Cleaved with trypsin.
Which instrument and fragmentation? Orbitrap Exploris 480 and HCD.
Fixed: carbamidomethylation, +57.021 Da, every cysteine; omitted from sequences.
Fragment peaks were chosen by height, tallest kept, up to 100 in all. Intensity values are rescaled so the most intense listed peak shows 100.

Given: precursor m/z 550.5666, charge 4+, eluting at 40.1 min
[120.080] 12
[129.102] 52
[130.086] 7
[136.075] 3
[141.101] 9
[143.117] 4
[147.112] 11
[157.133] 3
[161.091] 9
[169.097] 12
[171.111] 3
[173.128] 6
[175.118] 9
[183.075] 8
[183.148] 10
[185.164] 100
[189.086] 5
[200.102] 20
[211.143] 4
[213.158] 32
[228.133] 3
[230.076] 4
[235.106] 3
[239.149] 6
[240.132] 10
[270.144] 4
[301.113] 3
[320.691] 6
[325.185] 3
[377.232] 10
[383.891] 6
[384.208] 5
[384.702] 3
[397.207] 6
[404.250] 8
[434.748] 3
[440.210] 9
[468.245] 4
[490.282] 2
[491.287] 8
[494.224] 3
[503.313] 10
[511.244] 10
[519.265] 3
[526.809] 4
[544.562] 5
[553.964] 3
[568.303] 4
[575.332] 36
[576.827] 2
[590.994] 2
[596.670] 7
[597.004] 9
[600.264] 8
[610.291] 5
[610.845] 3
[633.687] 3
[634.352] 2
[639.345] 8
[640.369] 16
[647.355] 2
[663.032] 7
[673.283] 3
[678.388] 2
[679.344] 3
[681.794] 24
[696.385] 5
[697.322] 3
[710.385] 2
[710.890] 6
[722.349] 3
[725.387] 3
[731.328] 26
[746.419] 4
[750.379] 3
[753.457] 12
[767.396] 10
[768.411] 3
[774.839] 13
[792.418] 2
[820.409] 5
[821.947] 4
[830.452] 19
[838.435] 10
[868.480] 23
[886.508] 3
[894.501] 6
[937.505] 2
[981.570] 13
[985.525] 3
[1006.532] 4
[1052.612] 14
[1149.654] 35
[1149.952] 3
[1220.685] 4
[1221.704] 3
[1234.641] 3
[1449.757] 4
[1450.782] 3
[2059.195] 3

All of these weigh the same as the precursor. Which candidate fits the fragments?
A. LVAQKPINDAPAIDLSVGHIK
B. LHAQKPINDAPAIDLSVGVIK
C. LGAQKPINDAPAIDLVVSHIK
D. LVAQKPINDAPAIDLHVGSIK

Choice D, LVAQKPINDAPAIDLHVGSIK.

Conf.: secure, 99%
Peak identities:
m/z 129.102: y1-H2O
m/z 130.086: y1-NH3
m/z 141.101: internal AP-CO
m/z 143.117: internal VA-CO
m/z 147.112: y1
m/z 169.097: internal AP
m/z 171.111: internal VA
m/z 183.148: internal PI-CO
m/z 185.164: a2
m/z 200.102: internal AQ
m/z 211.143: internal PI
m/z 213.158: b2
m/z 228.133: internal IN
m/z 230.076: internal ND
m/z 240.132: internal APA
m/z 301.113: internal NDA
m/z 320.691: y6^2
m/z 325.185: internal PIN
m/z 377.232: y7^2
m/z 383.891: y11^3
m/z 397.207: internal PAID
m/z 404.250: y4
m/z 434.748: y8^2
m/z 440.210: internal PIND
m/z 490.282: b9^2
m/z 491.287: y9^2
m/z 503.313: y5
m/z 511.244: internal PINDA
m/z 526.809: y10^2
m/z 553.964: y16^3
m/z 575.332: y11^2
m/z 596.670: y17^3
m/z 597.004: y17^3 isotope
m/z 610.845: y12^2
m/z 639.345: y18^3
m/z 640.369: y6
m/z 647.355: b19^3
m/z 663.032: y19^3
m/z 725.387: y14^2
m/z 753.457: y7
m/z 821.947: y16-NH3^2
m/z 830.452: y16^2
m/z 868.480: y8
m/z 894.501: y17^2
m/z 981.570: y9
m/z 985.525: y19-NH3^2
m/z 1052.612: y10
m/z 1149.654: y11
m/z 1220.685: y12
m/z 1449.757: y14